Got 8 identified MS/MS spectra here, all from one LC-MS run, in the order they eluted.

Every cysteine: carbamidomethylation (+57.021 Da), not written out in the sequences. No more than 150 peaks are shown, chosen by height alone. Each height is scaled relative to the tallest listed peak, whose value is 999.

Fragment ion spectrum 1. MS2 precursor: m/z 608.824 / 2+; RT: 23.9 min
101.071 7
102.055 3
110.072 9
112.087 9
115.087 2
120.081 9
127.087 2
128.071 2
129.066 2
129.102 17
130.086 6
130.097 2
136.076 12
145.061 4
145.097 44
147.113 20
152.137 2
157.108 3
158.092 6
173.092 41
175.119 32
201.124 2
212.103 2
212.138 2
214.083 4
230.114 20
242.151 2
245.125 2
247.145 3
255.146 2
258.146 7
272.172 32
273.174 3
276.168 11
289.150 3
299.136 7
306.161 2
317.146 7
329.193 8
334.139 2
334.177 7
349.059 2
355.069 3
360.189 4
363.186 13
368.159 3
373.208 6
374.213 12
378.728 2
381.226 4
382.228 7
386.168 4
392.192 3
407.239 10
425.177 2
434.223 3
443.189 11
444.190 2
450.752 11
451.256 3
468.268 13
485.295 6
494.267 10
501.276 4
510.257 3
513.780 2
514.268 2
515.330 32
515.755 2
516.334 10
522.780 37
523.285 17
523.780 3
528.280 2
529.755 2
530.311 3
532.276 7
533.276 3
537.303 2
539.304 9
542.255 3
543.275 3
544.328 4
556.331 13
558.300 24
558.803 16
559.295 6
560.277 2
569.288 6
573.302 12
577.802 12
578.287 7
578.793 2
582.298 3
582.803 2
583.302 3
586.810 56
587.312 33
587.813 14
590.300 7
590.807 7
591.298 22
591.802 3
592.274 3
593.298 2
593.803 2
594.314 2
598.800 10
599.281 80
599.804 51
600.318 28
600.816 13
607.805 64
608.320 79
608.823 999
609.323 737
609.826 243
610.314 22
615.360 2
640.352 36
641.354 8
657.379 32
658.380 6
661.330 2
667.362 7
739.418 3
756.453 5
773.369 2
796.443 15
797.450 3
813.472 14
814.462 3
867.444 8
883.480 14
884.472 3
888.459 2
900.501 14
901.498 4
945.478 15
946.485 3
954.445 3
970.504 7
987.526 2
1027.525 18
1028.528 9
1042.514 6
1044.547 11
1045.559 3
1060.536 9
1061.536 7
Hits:
1. TAGSSGVTAGRPR | 0.99
Backbone bonds with an ion: 11 of 12
Source protein: Protein-lysine 6-oxidase (LOX, P28300)
Species: Homo sapiens
Observed mass: 1215.633 Da
Annotation:
internal AG-CO 101.071
imm. R-NH3 112.087
internal AG 129.066
internal GS 145.061
a2 145.097
y1-H2O 157.108
y1-NH3 158.092
b2 173.092
y1 175.119
internal VT 201.124
b3-H2O 212.103
b3 230.114
y2-NH3 255.146
internal GVT 258.146
y2 272.172
y2 13C 273.174
a4 289.150
b4-H2O 299.136
b4 317.146
y6++ 329.193
y7++ 378.728
b5-H2O 386.168
y8++ 407.239
b6-H2O 443.189
b6-H2O 13C 444.190
y9++ 450.752
y9++ 13C 451.256
y4-NH3 468.268
y4 485.295
y10++ 494.267
y11-H2O++ 513.780
y11-NH3++ 514.268
y11++ 522.780
y11++ 13C 523.285
y5-NH3 539.304
b7-H2O 542.255
y5 556.331
y12++ 558.300
y12++ 13C 558.803
precursor++ 608.823
precursor++ 13C 609.323
precursor++ 13C2 609.826
y6-NH3 640.352
y6-NH3 13C 641.354
y6 657.379
y6 13C 658.380
y7-NH3 739.418
y7 756.453
y8-NH3 796.443
y8-NH3 13C 797.450
y8 813.472
y9-NH3 883.480
y9 900.501
y9 13C 901.498
b11 945.478
b11 13C 946.485
y10-NH3 970.504
y10 987.526
y11-NH3 1027.525
y11-NH3 13C 1028.528
y11 1044.547
y11 13C 1045.559

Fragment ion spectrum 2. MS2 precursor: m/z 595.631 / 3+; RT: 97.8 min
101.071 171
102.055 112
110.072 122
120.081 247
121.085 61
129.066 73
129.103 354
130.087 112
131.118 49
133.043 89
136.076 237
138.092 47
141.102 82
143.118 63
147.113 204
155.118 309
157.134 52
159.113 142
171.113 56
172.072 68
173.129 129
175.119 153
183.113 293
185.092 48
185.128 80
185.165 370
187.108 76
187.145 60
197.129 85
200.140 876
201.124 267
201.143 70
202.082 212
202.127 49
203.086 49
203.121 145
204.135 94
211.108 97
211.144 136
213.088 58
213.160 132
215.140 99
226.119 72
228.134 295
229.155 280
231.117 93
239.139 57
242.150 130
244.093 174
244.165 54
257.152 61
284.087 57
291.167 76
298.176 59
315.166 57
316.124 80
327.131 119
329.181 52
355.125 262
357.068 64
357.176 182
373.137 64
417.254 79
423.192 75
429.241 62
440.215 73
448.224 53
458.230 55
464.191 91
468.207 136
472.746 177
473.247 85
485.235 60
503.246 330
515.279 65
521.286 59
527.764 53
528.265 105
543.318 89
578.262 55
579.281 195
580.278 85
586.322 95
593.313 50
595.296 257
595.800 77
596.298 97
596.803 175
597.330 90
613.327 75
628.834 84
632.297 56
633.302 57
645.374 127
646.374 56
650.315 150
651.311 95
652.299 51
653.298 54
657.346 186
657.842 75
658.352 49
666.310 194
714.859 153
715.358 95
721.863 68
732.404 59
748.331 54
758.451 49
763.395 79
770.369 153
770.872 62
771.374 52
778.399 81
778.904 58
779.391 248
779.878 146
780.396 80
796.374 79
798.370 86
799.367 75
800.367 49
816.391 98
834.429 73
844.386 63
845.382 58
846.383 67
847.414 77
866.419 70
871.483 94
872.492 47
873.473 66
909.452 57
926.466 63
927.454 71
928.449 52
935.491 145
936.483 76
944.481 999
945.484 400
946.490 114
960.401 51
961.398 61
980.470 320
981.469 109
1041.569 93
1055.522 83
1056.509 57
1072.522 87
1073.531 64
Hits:
1. NLEN[+0.9840]GALQPSDLDRNK | 0.99
Backbone bonds with an ion: 11 of 15
Source protein: Serine/threonine-protein kinase 24 (STK24, Q9Y6E0)
Species: Homo sapiens
Observed mass: 1783.871 Da
Annotation:
imm. Q 101.071
imm. E 102.055
y1-H2O 129.103
y1-NH3 130.087
y1 147.113
a2 200.140
a2 13C 201.143
b2-NH3 211.108
b2 228.134
internal GAL 242.150
internal N[+0.9840]GA 244.093
a3 329.181
b3 357.176
internal EN[+0.9840]GA 373.137
y3 417.254
y8++ 472.746
y8++ 13C 473.247
y9-H2O++ 527.764
y9-NH3++ 528.265
y10++ 593.313
y11++ 628.834
y5 645.374
y5 13C 646.374
y12++ 657.346
y12++ 13C 657.842
y13++ 714.859
y13++ 13C 715.358
y14-H2O++ 770.369
y14-H2O++ 13C 770.872
y14-H2O++ 13C2 771.374
y14++ 779.391
y7 847.414
y8-H2O 926.466
y8-NH3 927.454
y8 944.481
y8 13C 945.484
y8 13C2 946.490
y9-NH3 1055.522
y9 1072.522
y9 13C 1073.531

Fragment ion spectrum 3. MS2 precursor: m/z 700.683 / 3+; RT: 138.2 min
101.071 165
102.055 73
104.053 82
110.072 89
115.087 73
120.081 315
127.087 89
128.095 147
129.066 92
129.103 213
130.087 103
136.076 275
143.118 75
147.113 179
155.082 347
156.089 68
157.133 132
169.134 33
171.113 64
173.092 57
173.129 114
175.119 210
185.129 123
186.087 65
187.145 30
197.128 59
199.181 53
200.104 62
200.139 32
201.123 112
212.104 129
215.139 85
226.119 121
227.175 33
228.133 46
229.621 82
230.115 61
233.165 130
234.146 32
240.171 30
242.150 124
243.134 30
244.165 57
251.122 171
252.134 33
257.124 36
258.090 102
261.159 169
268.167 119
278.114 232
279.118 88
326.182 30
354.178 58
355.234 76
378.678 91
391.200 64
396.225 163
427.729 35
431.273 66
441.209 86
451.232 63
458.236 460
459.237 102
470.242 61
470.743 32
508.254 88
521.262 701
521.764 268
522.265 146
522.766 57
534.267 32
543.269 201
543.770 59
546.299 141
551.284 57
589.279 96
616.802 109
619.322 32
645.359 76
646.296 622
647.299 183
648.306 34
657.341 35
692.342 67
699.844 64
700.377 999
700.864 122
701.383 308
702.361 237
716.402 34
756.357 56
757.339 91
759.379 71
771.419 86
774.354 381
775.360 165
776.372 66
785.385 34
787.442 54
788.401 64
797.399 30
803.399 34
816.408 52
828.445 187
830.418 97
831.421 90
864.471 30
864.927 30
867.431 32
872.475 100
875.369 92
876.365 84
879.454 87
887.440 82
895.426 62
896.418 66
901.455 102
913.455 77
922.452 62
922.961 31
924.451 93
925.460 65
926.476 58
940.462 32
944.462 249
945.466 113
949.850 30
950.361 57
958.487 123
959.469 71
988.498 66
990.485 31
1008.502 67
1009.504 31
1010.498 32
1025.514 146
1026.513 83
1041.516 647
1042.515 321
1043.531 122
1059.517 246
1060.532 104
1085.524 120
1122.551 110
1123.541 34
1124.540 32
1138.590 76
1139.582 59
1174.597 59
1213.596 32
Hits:
1. GAAGPPGPPGAAGTPGLQGMPGER | 0.99
Backbone bonds with an ion: 18 of 23
Source protein: Collagen alpha-1(III) chain (COL3A1, P02461)
Species: Homo sapiens
Observed mass: 2099.027 Da
Annotation:
a2 101.071
imm. E 102.055
imm. M 104.053
internal GP-CO 127.087
b2 129.066
internal GL-CO 143.118
internal GP 155.082
internal GL 171.113
y1 175.119
internal QG 186.087
b3 200.104
internal AGT-H2O 212.104
internal AGP 226.119
y4++ 229.621
internal AGT 230.115
internal LQ 242.150
internal GPP 252.134
b4 257.124
internal PGL 268.167
a5 326.182
b5 354.178
y7-H2O++ 378.678
internal PGLQ 396.225
y4-NH3 441.209
b6 451.232
y4 458.236
y4 13C 459.237
b7 508.254
y10++ 521.262
y10++ 13C 521.764
y10++ 13C2 522.265
y10++ 13C3 522.766
y5 589.279
y6 646.296
y6 13C 647.299
y6 13C2 648.306
b9 702.361
b10 759.379
y7 774.354
y7 13C 775.360
y18-H2O++ 816.408
b11 830.418
b11 13C 831.421
y19-H2O++ 864.927
y8 887.440
b12 901.455
y20-H2O++ 913.455
y20++ 922.452
y20++ 13C 922.961
b13-H2O 940.462
y9 944.462
y9 13C 945.466
y10 1041.516
y10 13C 1042.515
b14 1059.517
b16 1213.596

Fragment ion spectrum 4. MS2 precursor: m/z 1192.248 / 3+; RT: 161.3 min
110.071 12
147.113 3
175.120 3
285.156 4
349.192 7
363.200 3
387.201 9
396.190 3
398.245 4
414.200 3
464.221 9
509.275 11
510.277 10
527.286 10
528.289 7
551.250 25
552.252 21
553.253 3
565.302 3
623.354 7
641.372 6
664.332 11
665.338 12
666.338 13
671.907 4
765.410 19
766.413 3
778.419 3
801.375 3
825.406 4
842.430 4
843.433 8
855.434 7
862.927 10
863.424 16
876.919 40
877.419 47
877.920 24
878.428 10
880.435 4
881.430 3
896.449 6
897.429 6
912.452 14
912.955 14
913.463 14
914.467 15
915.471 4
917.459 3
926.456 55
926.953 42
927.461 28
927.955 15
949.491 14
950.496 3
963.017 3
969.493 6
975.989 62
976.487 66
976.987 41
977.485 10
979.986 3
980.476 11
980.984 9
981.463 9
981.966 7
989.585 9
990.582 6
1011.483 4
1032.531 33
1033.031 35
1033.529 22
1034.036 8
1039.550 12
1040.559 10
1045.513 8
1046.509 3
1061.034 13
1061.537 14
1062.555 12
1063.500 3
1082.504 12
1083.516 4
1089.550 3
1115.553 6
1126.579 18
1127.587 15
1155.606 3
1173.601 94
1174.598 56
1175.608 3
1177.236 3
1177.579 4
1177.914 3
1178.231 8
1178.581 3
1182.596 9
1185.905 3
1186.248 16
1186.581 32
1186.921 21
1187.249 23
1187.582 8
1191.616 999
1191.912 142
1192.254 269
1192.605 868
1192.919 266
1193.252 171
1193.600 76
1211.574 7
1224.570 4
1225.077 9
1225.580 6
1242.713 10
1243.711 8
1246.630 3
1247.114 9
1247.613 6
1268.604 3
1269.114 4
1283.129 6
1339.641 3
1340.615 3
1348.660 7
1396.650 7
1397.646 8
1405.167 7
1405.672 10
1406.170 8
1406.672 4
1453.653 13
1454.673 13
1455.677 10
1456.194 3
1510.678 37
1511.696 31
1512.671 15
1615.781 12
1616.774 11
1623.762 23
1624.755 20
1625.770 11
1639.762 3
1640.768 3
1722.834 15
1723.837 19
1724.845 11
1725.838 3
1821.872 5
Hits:
1. TERPVNSAALSPNYDHVVLGGGQEAMDVTTTSTR via the M+1 peak | 0.90
Backbone bonds with an ion: 23 of 33
Source protein: Eukaryotic translation initiation factor 3 subunit I (EIF3I, Q13347)
Species: Homo sapiens
Observed mass: 3573.722 Da (M+1 peak)
Annotation:
imm. H 110.071
y1 175.120
internal LGGG 285.156
b6++ 349.192
y3 363.200
b3 387.201
y5 565.302
y6 666.338
y7 765.410
y7 13C 766.413
b8 855.434
y8-NH3 863.424
b16++ 876.919
b16++ 13C 877.419
b16++ 13C2 877.920
b16++ 13C3 878.428
y8 880.435
b17-H2O++ 917.459
b9 926.456
b9 13C 927.461
b18++ 975.989
b18++ 13C 976.487
b18++ 13C2 976.987
b18++ 13C3 977.485
y19++ 979.986
y9 1011.483
b19++ 1032.531
b19++ 13C 1033.031
b19++ 13C2 1033.529
b19++ 13C3 1034.036
b10 1039.550
b10 13C 1040.559
b20++ 1061.034
b20++ 13C 1061.537
y10 1082.504
y10 13C 1083.516
b21++ 1089.550
b11 1126.579
b11 13C 1127.587
precursor-H2O+++ 1185.905
precursor-NH3+++ 1186.248
precursor-NH3+++ 13C 1186.581
precursor-NH3+++ 13C2 1186.921
precursor-NH3+++ 13C3 1187.249
precursor+++ 1191.912
precursor+++ 13C 1192.254
y11 1211.574
y23++ 1224.570
y23++ 13C 1225.077
y23++ 13C2 1225.580
b24++ 1246.630
y12 1339.641
y13 1396.650
y13 13C 1397.646
b27++ 1405.167
b27++ 13C 1405.672
b27++ 13C2 1406.170
b27++ 13C3 1406.672
y14 1453.653
b28++ 1454.673
y15 1510.678
b15 1615.781
b15 13C 1616.774
y16 1623.762
y16 13C 1624.755
y16 13C2 1625.770
b32-H2O++ 1640.768
y17 1722.834
y17 13C 1723.837
y17 13C2 1724.845
y17 13C3 1725.838
y18 1821.872

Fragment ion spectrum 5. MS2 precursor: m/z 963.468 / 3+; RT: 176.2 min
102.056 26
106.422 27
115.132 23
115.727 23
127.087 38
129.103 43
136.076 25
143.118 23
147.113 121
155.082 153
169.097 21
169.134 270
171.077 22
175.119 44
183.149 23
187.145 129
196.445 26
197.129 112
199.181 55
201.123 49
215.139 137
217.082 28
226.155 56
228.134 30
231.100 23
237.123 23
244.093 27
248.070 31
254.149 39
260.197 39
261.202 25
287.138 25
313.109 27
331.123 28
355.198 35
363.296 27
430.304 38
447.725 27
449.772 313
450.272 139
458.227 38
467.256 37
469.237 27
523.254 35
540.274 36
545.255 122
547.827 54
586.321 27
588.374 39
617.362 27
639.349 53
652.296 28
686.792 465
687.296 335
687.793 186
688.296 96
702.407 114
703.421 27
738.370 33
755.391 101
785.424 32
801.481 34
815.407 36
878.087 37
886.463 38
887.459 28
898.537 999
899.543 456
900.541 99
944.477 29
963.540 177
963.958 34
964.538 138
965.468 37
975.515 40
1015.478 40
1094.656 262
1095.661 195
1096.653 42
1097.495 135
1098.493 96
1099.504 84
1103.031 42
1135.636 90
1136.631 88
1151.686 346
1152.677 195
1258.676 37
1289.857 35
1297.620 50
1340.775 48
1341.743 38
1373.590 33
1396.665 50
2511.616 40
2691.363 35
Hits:
1. TLENSPISSCDTSDTEGPVPVNSAAVLK | 0.90
Backbone bonds with an ion: 13 of 27
Source protein: Actin filament-associated protein 1 (AFAP1, Q8N556)
Species: Homo sapiens
Observed mass: 2887.382 Da
Annotation:
imm. E 102.056
internal GP-CO 127.087
y1-H2O 129.103
y1 147.113
internal GP 155.082
a2 187.145
b2-H2O 197.129
internal IS 201.123
b2 215.139
internal DT 217.082
internal TE 231.100
internal EN 244.093
internal SC 248.070
internal GPV 254.149
y2 260.197
internal ENS 331.123
y4 430.304
y9++ 449.772
y9++ 13C 450.272
b4 458.227
internal PVNSA 469.237
internal PVNSAA 540.274
b5 545.255
y11++ 547.827
y6 588.374
y7 702.407
b7-NH3 738.370
b7 755.391
y8 801.481
y9 898.537
y9 13C 899.543
y9 13C2 900.541
y20-NH3++ 1015.478
y11 1094.656
y11 13C 1095.661
y12 1151.686

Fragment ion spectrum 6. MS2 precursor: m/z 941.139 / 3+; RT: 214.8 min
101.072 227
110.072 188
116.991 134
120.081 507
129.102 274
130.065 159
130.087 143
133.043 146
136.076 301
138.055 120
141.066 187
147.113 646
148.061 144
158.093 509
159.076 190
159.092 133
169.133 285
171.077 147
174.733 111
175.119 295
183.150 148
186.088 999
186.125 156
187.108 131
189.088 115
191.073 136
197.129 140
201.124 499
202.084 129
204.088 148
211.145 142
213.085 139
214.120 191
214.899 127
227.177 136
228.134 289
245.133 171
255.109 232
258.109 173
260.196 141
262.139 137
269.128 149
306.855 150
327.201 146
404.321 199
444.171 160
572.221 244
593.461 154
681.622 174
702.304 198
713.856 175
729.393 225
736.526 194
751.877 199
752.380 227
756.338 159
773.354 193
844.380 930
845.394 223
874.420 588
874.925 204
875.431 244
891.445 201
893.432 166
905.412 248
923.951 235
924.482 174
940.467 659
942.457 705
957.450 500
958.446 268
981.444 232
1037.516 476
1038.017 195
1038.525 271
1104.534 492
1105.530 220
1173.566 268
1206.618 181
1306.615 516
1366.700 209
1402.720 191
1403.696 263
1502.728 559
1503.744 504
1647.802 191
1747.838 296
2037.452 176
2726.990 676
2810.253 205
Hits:
1. NASTSTSVINVTGSPVTTFLAASTHDDK | 0.99
Backbone bonds with an ion: 14 of 27
Source protein: E3 ubiquitin-protein ligase MSL2 (MSL2, Q9HCI7)
Species: Homo sapiens
Observed mass: 2820.395 Da
Annotation:
imm. H 110.072
imm. F 120.081
y1-H2O 129.102
y1-NH3 130.087
internal AS-H2O 141.066
y1 147.113
a2 158.093
internal AS 159.076
internal PV-CO 169.133
b2 186.088
internal NV-CO 186.125
internal SV 187.108
y3++ 189.088
internal PV 197.129
internal VT 201.124
internal NV 214.120
internal IN 228.134
b3-H2O 255.109
y2 262.139
internal VIN 327.201
b5-NH3 444.171
y6 702.304
y14++ 751.877
y14++ 13C 752.380
y7 773.354
y8 844.380
y17++ 874.420
y17++ 13C 874.925
y17++ 13C2 875.431
y18++ 923.951
y9 957.450
y9 13C 958.446
y20++ 1037.516
y20++ 13C 1038.017
y20++ 13C2 1038.525
y10 1104.534
y10 13C 1105.530
y12 1306.615
y14 1502.728
y14 13C 1503.744
y17 1747.838

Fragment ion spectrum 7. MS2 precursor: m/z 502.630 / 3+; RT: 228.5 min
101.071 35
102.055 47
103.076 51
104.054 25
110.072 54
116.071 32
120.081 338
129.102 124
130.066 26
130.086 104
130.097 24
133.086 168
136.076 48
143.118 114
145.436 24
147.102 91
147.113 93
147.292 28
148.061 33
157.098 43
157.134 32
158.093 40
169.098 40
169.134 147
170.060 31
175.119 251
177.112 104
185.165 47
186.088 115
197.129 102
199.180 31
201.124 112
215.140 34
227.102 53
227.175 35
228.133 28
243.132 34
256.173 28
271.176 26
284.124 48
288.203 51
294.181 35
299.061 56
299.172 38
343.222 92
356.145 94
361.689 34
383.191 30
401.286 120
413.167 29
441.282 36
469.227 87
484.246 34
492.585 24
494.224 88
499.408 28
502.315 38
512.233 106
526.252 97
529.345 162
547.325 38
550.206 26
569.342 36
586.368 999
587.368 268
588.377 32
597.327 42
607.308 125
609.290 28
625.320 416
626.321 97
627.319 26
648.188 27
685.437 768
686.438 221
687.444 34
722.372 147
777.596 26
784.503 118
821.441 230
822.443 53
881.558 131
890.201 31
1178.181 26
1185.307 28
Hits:
1. VGPEELPVVGQLLR | 0.99
Backbone bonds with an ion: 11 of 13
Source protein: Testis-expressed protein 10 (TEX10, Q9NXF1)
Species: Homo sapiens
Observed mass: 1504.868 Da
Annotation:
imm. Q 101.071
imm. E 102.055
a2 129.102
b2 157.098
y1-NH3 158.093
internal PV-CO 169.134
y1 175.119
internal GQ 186.088
internal PV 197.129
internal LL-CO 199.180
internal EL-CO 215.140
internal PE 227.102
internal LL 227.175
internal EL 243.132
y2-NH3 271.176
internal GPE 284.124
y2 288.203
internal GQL 299.172
y6++ 343.222
internal PEE 356.145
b4 383.191
y3 401.286
internal GPEE 413.167
y8++ 441.282
internal PEEL 469.227
b5-H2O 494.224
b5 512.233
y4 529.345
y5-NH3 569.342
y5 586.368
y5 13C 587.368
y5 13C2 588.377
a6 597.327
b6-H2O 607.308
b6 625.320
b6 13C 626.321
b6 13C2 627.319
y6 685.437
y6 13C 686.438
y6 13C2 687.444
b7 722.372
y7 784.503
b8 821.441
b8 13C 822.443
y8 881.558

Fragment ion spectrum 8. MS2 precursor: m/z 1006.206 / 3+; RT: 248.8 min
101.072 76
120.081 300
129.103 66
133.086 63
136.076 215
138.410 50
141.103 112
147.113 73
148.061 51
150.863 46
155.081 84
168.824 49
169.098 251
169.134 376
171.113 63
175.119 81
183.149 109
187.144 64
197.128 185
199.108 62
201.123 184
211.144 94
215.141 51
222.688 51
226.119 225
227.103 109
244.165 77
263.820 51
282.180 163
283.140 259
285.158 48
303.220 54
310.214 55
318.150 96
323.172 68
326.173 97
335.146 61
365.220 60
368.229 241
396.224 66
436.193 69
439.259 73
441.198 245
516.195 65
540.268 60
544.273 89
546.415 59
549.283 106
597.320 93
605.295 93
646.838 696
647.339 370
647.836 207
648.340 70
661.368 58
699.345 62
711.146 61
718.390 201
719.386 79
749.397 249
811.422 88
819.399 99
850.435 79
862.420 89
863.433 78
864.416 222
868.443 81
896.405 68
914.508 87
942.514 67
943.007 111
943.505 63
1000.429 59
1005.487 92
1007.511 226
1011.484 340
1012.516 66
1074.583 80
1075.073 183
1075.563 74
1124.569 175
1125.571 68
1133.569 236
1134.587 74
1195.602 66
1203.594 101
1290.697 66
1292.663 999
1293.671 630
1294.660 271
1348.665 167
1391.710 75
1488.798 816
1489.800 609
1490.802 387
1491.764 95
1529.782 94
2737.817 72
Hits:
1. SALPEVDVGPPAPGAGLPVPALFDSLLTCR | 0.99
Backbone bonds with an ion: 16 of 29
Source protein: Fanconi anemia group A protein (FANCA, O15360)
Species: Homo sapiens
Observed mass: 3015.596 Da
Annotation:
imm. F 120.081
internal PA-CO 141.103
internal GP 155.081
internal PA 169.098
internal PV-CO 169.134
internal GL 171.113
y1 175.119
internal LP-CO 183.149
internal PV 197.128
internal PE-CO 199.108
internal SL 201.123
internal LP 211.144
internal APG 226.119
internal PE 227.103
a3 244.165
internal ALP 282.180
internal PGAG 283.140
internal LPV 310.214
y5-NH3++ 323.172
y2 335.146
internal PVPA 365.220
internal PGAGL 396.224
y3 436.193
internal PEVD 441.198
internal PEVDV 540.268
internal PALFD 544.273
y4 549.283
b6 597.320
y11++ 646.838
y11++ 13C 647.339
y11++ 13C2 647.836
y11++ 13C3 648.340
y6 749.397
b8 811.422
b9-H2O 850.435
y7 864.416
b9 868.443
y18++ 942.514
y8 1011.484
y21++ 1075.073
y9 1124.569
y9 13C 1125.571
b12 1133.569
y10 1195.602
y11 1292.663
y11 13C 1293.671
y12 1391.710
y13 1488.798
y13 13C 1489.800
y13 13C2 1490.802

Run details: The sample material stems from Homo sapiens. Recorded for this sample: material: cell line; strain: IOSE7576. Proteolysis was carried out with trypsin. Fragmentation | HCD.